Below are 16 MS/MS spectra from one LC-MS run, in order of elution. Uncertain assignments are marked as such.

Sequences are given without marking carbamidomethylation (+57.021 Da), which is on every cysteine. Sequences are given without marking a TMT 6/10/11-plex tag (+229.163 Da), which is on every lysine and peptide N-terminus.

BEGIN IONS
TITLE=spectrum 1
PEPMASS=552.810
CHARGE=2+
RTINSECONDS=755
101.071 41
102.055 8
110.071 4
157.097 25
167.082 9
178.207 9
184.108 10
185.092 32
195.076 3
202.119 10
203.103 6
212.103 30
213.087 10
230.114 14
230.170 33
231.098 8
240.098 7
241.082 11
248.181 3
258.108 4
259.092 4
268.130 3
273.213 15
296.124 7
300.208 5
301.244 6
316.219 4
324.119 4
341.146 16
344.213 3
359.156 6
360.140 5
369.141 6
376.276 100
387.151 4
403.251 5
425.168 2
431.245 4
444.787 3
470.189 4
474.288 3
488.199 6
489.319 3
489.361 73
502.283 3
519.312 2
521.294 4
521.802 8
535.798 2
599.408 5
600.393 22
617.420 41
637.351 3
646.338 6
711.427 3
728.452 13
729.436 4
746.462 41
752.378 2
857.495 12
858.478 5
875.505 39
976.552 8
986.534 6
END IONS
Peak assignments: none
Ranking: no confident match
Precursor neutral mass: 1103.605 Da

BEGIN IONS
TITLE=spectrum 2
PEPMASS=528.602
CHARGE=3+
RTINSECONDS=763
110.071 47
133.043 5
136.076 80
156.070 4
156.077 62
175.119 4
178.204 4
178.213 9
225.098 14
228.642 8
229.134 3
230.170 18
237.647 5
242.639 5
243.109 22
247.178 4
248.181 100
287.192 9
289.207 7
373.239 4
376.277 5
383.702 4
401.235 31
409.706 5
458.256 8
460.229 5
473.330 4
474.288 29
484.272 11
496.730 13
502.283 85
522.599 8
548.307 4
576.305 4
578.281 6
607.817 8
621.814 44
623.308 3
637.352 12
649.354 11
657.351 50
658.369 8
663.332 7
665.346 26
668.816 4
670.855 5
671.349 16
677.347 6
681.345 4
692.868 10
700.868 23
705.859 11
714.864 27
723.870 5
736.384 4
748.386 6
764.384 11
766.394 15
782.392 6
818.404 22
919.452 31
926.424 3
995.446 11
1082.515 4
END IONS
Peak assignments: none
Ranking: unidentified
Precursor neutral mass: 1582.784 Da

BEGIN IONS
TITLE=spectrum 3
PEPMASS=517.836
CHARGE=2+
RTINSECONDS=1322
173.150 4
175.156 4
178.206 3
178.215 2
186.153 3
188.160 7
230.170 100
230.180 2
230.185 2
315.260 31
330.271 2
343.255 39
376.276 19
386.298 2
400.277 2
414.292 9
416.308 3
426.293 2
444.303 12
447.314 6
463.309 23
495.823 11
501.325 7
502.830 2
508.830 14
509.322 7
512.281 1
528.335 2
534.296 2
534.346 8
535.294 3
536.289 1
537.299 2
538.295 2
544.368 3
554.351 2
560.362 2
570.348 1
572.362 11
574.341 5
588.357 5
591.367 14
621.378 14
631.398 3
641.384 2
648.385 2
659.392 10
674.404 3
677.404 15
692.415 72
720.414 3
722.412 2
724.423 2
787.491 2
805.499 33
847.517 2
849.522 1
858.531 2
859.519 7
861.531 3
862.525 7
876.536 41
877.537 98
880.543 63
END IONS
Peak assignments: none
Ranking: no confident match
Precursor neutral mass: 1033.657 Da

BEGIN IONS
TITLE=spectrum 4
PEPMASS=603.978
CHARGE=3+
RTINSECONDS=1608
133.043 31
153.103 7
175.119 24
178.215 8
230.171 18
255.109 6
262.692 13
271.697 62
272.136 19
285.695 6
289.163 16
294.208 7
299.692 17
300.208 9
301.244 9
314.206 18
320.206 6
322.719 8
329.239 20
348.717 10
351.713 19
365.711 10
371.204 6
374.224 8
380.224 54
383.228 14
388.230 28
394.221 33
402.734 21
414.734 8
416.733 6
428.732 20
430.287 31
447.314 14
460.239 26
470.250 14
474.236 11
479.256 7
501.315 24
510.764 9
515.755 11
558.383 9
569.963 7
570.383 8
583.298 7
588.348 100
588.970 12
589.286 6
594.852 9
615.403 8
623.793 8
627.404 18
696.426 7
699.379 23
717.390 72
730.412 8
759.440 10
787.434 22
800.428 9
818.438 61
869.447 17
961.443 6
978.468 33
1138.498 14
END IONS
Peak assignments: none
Ranking: none found
Precursor neutral mass: 1808.912 Da

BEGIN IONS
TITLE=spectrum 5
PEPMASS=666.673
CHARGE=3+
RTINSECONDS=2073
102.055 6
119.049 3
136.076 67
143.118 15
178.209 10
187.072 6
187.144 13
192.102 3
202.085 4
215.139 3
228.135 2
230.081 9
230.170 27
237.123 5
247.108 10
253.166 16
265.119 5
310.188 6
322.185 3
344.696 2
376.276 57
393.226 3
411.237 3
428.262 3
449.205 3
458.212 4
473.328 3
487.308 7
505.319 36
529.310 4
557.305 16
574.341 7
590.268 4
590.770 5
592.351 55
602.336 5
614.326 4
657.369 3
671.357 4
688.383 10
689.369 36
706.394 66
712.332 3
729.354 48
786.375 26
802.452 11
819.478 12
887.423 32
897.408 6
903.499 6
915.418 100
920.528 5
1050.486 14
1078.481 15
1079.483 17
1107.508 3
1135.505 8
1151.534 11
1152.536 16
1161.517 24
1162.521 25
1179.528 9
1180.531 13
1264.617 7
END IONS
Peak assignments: none
Ranking: unassigned
Precursor neutral mass: 1996.997 Da

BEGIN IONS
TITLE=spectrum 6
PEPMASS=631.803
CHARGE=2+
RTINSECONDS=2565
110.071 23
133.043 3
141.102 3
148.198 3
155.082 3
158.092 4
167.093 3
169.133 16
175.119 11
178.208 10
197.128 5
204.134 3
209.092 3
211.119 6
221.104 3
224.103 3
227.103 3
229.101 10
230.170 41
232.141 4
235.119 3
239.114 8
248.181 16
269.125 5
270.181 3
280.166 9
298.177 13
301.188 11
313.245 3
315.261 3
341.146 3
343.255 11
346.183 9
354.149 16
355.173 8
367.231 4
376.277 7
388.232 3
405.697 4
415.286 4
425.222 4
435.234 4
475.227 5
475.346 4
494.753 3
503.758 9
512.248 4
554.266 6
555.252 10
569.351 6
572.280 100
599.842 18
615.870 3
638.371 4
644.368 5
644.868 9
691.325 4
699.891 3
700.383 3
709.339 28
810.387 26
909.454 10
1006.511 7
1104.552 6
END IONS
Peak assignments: none
Ranking: no peptide assigned
Precursor neutral mass: 1261.591 Da

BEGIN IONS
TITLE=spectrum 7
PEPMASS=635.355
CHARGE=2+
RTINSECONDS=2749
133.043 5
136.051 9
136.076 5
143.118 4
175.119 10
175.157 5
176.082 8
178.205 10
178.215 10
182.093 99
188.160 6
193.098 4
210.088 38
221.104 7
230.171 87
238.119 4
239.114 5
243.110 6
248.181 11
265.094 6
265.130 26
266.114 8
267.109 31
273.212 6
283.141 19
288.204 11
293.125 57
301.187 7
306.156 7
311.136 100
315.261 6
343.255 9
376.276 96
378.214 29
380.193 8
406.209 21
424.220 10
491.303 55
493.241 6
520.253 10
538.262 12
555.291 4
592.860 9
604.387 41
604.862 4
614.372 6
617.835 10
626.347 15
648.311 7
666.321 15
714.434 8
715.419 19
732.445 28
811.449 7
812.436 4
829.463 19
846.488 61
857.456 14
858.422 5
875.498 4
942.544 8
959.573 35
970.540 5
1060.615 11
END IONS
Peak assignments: none
Ranking: unassigned
Precursor neutral mass: 1268.695 Da

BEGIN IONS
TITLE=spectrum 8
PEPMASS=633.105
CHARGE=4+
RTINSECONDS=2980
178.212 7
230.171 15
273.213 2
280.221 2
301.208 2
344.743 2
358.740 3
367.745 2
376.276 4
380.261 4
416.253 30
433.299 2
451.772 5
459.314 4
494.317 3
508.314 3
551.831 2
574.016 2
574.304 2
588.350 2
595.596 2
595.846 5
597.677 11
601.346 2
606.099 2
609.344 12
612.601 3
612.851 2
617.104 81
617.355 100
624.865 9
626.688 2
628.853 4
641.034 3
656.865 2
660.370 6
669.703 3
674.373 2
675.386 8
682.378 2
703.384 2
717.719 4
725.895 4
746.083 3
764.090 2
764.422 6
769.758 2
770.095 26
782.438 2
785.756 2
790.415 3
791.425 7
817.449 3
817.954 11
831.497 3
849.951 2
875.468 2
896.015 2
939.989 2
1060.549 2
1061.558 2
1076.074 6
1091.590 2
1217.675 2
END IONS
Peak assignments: 230.171 whole tag; 358.740 b(2) 2+; 376.276 y(1); 416.253 b(3) 2+; 451.772 b(4) 2+; 459.314 y(2)-CH4SO; 508.314 b(5) 2+; 551.831 b(6) 2+; 597.677 b(10) 3+; 609.344 b(7) 2+; 617.104 p-CH4SO 4+; 617.355 p-CH4SO 4+ 13C; 624.865 y(7)-CH4SO 2+; 626.688 b(11) 3+; 628.853 p-NH3 4+; 656.865 y(7) 2+; 669.703 b(12) 3+; 675.386 y(4)-CH4SO; 790.415 y(5)-CH4SO; 817.954 y(11)-CH4SO 2+; 831.497 b(3); 849.951 y(11) 2+; 896.015 b(10) 2+; 1217.675 b(7)
Ranking:
  KEDALSDTKDSEM(+15.99)K (0.99)
Precursor neutral mass: 2528.391 Da

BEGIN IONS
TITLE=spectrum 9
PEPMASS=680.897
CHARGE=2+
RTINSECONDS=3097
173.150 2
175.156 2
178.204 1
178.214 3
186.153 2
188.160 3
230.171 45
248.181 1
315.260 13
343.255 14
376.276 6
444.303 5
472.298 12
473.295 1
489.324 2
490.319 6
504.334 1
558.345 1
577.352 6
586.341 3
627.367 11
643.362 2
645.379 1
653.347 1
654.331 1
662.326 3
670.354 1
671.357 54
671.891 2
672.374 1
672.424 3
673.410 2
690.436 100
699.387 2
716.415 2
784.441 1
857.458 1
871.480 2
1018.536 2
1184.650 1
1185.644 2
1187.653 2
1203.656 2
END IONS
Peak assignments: 230.171 whole tag; 376.276 y(1); 473.295 y(3)-NH3; 490.319 y(3); 577.352 y(4); 643.362 a(4); 653.347 b(4)-H2O; 654.331 b(4)-NH3; 671.357 b(4); 671.891 p-H2O 2+; 672.424 y(5)-H2O; 673.410 y(5)-NH3; 690.436 y(5); 784.441 b(5); 871.480 b(6)
Ranking:
  SQPELSGGK (0.60)
Precursor neutral mass: 1359.779 Da

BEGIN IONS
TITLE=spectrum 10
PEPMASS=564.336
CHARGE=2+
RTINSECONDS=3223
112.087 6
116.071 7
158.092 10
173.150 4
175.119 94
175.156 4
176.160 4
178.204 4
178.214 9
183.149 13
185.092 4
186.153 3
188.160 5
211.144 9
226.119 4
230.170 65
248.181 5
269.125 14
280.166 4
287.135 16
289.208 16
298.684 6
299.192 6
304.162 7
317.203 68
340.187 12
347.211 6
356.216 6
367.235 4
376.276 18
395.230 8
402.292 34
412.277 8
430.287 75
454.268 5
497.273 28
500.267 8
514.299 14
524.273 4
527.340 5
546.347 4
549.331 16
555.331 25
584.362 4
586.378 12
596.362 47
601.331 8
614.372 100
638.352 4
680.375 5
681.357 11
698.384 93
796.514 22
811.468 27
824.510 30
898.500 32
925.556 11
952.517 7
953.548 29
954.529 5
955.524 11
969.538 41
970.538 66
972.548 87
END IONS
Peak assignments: 112.087 immonium R-NH3; 158.092 y(1)-NH3; 175.119 y(1); 183.149 int. LP-CO; 185.092 int. PS; 211.144 int. LP; 230.170 whole tag; 287.135 y(2)-NH3; 289.208 a(1); 304.162 y(2); 317.203 b(1); 340.187 int. PIE; 395.230 int. LPSP; 402.292 a(2); 412.277 b(2)-H2O; 430.287 b(2); 497.273 y(4)-NH3; 514.299 y(4); 524.273 int. PSPIE; 527.340 b(3); 555.331 p-H2O 2+; 586.378 a(4); 596.362 b(4)-H2O; 601.331 y(5); 614.372 b(4); 680.375 y(6)-H2O; 681.357 y(6)-NH3; 698.384 y(6); 796.514 a(6); 811.468 y(7); 824.510 b(6); 925.556 a(7); 953.548 b(7)
Ranking:
  SLPSPIER (0.85)
Precursor neutral mass: 1126.657 Da

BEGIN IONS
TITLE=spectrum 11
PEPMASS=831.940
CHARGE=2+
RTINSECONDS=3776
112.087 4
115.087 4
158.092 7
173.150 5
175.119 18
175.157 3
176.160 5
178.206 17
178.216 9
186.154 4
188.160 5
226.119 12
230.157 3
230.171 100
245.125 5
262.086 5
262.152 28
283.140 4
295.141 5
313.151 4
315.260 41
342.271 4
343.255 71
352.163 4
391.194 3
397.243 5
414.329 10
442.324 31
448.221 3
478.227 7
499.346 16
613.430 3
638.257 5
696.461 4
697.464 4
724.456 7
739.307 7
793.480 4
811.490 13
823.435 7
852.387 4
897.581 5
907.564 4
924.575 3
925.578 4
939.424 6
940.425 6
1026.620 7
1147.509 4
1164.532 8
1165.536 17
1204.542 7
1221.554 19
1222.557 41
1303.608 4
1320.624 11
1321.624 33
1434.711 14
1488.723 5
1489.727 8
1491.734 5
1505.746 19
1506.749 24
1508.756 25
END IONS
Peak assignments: none
Ranking: none found
Precursor neutral mass: 1661.865 Da

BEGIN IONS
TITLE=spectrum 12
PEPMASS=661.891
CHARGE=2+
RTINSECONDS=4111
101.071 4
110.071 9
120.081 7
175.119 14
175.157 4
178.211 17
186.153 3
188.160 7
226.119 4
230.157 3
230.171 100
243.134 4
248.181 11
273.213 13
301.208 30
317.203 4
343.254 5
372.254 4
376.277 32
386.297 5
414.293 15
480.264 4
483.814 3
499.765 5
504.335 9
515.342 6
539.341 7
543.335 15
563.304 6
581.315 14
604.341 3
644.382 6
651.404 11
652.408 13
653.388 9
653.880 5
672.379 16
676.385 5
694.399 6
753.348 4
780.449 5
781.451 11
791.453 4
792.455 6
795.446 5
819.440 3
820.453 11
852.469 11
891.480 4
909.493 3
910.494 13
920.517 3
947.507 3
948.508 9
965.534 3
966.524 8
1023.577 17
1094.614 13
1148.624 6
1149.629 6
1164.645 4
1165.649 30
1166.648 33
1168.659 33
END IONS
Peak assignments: 101.071 immonium Q; 120.081 immonium F; 230.171 whole tag; 273.213 a(1); 301.208 b(1); 376.277 y(1); 386.297 a(2); 414.293 b(2); 504.335 y(2); 515.342 a(3); 543.335 b(3); 644.382 a(4); 651.404 y(3); 672.379 b(4); 780.449 y(4); 791.453 a(5); 819.440 b(5); 891.480 y(5)-H2O; 909.493 y(5); 947.507 b(6)
Ranking:
  ALEEFQK (0.80)
Precursor neutral mass: 1321.767 Da

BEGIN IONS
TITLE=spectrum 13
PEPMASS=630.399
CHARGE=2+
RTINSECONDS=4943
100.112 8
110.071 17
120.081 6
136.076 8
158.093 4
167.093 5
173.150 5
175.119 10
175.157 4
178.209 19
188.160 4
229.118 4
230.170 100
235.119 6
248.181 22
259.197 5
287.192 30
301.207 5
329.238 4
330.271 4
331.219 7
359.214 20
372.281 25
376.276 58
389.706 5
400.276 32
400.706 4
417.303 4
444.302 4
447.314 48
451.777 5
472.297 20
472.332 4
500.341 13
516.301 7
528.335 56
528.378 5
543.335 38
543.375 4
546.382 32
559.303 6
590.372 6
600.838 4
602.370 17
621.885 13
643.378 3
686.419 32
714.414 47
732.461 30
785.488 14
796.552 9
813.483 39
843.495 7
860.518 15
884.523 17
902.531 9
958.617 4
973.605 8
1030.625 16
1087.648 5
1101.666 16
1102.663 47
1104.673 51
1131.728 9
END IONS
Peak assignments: 230.170 whole tag; 259.197 a(1); 287.192 b(1); 372.281 a(2); 376.276 y(1); 400.276 b(2); 447.314 y(2); 500.341 a(3); 528.335 b(3); 546.382 y(3); 621.885 p-NH3 2+; 686.419 a(4); 714.414 b(4); 732.461 y(4); 785.488 a(5); 813.483 b(5); 843.495 y(5)-NH3; 860.518 y(5); 884.523 b(6); 973.605 y(6)
Ranking:
  GLQWVAK (0.90)
Precursor neutral mass: 1258.783 Da

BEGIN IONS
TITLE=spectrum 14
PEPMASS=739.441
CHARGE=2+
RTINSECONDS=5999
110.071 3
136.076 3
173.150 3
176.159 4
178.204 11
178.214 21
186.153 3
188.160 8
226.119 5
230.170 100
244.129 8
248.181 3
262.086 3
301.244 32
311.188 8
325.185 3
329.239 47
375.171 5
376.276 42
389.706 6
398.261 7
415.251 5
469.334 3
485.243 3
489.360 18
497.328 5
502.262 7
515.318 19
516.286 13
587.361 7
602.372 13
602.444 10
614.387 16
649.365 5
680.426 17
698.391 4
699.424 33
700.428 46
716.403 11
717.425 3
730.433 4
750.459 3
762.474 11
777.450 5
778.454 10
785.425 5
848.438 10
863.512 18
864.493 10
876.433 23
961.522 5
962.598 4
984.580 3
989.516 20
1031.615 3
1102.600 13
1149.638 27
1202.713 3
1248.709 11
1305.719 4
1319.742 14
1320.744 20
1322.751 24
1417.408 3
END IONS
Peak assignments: none
Ranking: unidentified
Precursor neutral mass: 1476.867 Da

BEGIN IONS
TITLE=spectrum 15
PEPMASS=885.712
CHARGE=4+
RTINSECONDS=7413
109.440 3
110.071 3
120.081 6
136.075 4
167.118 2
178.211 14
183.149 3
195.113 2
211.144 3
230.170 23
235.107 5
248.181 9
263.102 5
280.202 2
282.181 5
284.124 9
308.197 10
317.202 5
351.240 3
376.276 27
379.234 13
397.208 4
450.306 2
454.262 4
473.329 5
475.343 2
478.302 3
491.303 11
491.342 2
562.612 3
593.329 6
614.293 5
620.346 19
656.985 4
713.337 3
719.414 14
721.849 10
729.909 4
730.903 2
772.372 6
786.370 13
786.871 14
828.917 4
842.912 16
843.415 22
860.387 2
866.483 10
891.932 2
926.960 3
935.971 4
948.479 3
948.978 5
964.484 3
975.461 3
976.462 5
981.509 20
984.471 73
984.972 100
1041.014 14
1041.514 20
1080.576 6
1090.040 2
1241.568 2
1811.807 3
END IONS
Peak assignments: none
Ranking: no peptide assigned
Precursor neutral mass: 3538.819 Da

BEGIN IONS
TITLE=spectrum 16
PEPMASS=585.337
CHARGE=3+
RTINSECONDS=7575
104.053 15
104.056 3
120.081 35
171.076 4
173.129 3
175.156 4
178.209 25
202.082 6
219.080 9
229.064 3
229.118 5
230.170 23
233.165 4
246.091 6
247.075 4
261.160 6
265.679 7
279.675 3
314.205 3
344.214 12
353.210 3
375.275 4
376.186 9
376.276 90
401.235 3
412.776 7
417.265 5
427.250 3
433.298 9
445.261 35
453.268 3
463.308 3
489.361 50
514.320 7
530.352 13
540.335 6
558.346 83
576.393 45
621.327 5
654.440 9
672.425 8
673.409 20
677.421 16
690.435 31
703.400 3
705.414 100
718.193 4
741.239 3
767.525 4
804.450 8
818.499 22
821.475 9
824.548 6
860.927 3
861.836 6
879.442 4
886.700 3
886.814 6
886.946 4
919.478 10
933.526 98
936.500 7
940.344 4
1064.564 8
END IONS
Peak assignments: none
Ranking: no confident match
Precursor neutral mass: 1752.989 Da

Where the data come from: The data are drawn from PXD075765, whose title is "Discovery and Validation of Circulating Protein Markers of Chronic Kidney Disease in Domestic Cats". The origin of the sample is Felis catus. The sample was digested using trypsin. Acquired on Orbitrap Fusion Lumos.